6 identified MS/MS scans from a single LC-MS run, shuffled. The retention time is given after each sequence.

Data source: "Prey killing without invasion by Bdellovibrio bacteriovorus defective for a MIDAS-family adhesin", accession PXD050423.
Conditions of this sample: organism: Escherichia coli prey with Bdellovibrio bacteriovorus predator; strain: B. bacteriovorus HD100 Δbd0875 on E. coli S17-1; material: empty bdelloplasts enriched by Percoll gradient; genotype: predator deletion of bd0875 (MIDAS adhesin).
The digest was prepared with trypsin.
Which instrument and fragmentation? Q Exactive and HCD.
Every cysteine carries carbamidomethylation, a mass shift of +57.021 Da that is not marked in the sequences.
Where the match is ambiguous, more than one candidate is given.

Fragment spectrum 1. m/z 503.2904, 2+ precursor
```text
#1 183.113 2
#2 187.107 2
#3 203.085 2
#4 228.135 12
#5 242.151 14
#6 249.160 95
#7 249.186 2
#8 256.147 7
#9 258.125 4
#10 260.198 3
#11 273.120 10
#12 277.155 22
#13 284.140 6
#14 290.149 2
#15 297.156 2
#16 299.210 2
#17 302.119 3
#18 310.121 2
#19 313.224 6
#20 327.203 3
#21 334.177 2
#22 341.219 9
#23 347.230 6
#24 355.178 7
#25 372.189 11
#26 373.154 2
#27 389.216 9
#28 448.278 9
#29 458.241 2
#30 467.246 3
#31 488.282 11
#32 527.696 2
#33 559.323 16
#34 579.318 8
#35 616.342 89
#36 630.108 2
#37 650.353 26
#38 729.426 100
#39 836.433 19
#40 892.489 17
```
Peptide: LYLGAVVDR
Match confidence: 99%
Next best: n/a
Labelled peaks:
228.135 int(GAV)
242.151 int(LGA)
249.160 a(2)+
273.120 y(2)-NH3+
277.155 b(2)+
290.149 y(2)+
327.203 int(GAVV)
334.177 int(YLG)
341.219 int(LGAV)
372.189 y(3)-NH3+
389.216 y(3)+
488.282 y(4)+
559.323 y(5)+
616.342 y(6)+
729.426 y(7)+
892.489 y(8)+
RT (min): 35.7

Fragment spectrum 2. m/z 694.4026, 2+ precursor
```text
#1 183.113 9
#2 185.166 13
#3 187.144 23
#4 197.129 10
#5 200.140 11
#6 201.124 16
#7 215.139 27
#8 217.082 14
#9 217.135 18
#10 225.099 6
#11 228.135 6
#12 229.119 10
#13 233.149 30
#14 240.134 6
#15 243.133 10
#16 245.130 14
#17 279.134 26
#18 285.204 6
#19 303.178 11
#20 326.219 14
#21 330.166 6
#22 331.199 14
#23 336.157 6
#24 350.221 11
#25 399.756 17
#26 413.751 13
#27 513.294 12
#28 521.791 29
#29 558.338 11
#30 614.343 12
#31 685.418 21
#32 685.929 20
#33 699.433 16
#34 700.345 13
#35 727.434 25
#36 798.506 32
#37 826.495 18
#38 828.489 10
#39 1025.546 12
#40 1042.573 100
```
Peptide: RKPTMLVTDLTL
Match confidence: 99%
Next best: n/a
Labelled peaks:
215.139 y(2)-H2O+
233.149 y(2)+
285.204 b(2)+
330.166 int(TDL)
413.751 b(7)++
521.791 b(9)++
614.343 b(5)+
699.433 a(6)+
727.434 b(6)+
798.506 a(7)+
826.495 b(7)+
1025.546 b(9)-NH3+
1042.573 b(9)+
RT (min): 49.8

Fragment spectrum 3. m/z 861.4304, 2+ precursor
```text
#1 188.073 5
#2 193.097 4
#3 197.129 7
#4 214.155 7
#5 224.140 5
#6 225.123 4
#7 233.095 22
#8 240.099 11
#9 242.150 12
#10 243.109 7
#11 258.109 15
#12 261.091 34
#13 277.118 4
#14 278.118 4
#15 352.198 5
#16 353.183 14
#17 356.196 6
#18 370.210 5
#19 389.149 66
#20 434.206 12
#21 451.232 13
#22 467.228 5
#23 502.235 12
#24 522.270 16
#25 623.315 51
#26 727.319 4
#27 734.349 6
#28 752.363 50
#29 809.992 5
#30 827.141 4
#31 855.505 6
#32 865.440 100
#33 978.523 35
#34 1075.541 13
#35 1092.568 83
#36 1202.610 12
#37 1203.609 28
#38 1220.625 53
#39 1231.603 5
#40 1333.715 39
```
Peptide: MQ[+0.9840]QLQNIIETAFER
Match confidence: 99%
Next best: n/a
Labelled peaks:
214.155 int(QL-CO)
233.095 a(2)+
242.150 int(QL)
243.109 int(QN)
258.109 int(Q[+0.9840]Q)
261.091 b(2)+
277.118 int(FE)
356.196 int(LQN)
370.210 int(QLQ)
389.149 b(3)+
434.206 y(3)-NH3+
451.232 y(3)+
502.235 b(4)+
522.270 y(4)+
623.315 y(5)+
727.319 b(6)-NH3+
734.349 y(6)-H2O+
752.363 y(6)+
865.440 y(7)+
978.523 y(8)+
1075.541 y(9)-NH3+
1092.568 y(9)+
1202.610 y(10)-H2O+
1203.609 y(10)-NH3+
1220.625 y(10)+
1333.715 y(11)+
RT (min): 102.5

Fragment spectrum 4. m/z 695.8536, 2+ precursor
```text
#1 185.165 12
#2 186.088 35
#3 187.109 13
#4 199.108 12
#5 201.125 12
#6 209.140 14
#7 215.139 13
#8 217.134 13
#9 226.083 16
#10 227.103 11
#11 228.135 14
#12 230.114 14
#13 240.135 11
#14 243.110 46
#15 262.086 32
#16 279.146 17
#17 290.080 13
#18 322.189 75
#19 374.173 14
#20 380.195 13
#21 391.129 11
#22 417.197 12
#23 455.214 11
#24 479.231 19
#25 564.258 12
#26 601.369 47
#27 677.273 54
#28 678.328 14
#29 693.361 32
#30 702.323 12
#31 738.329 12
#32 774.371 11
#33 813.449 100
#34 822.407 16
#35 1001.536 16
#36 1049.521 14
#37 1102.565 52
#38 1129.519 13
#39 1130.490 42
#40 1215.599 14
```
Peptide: GQGVVQETLNMSK
Match confidence: 99%
Next best: n/a
Labelled peaks:
186.088 b(2)+
226.083 b(3)-NH3+
243.110 b(3)+
479.231 y(4)+
693.361 y(6)+
822.407 y(7)+
1049.521 y(9)+
RT (min): 26.3

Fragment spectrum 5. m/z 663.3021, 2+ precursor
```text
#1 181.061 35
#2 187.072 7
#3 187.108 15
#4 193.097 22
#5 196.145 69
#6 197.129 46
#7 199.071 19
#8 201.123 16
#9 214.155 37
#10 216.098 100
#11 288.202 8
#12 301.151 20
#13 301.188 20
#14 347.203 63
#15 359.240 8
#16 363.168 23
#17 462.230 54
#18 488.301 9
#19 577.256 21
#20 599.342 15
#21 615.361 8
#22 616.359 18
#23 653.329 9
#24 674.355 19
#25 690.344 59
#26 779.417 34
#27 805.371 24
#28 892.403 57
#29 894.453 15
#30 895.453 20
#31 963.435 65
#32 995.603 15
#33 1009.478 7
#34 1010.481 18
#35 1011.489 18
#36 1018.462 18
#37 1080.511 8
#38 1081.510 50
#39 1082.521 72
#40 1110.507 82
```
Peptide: SQFASDLDDATR
Match confidence: 99%
Next best: n/a
Labelled peaks:
187.072 int(DA)
199.071 b(2)-NH3+
216.098 b(2)+
347.203 y(3)+
363.168 b(3)+
462.230 y(4)+
577.256 y(5)+
690.344 y(6)+
805.371 y(7)+
892.403 y(8)+
963.435 y(9)+
1110.507 y(10)+
RT (min): 24.2

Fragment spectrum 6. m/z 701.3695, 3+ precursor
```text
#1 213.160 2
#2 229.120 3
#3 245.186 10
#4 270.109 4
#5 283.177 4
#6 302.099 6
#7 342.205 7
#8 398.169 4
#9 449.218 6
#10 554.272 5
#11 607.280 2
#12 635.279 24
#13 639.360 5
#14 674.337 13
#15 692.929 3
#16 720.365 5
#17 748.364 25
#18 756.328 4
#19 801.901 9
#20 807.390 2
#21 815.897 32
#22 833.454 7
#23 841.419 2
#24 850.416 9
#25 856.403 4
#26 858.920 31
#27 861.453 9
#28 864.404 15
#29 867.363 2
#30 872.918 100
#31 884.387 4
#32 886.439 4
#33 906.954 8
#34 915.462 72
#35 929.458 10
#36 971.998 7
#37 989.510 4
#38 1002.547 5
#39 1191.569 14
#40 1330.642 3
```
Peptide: RYEGEIIQSDRPGENILL
Match confidence: 99%
Next best: n/a
Labelled peaks:
245.186 y(2)+
398.169 int(PGEN)
449.218 b(3)+
607.280 a(5)+
635.279 b(5)+
674.337 b(11)++
720.365 a(6)+
748.364 b(6)+
807.390 b(14)-NH3++
815.897 b(14)++
833.454 a(7)+
861.453 b(7)+
864.404 b(15)-NH3++
872.918 b(15)++
929.458 b(16)++
989.510 b(8)+
1191.569 b(10)+
1330.642 b(11)-NH3+
RT (min): 48.5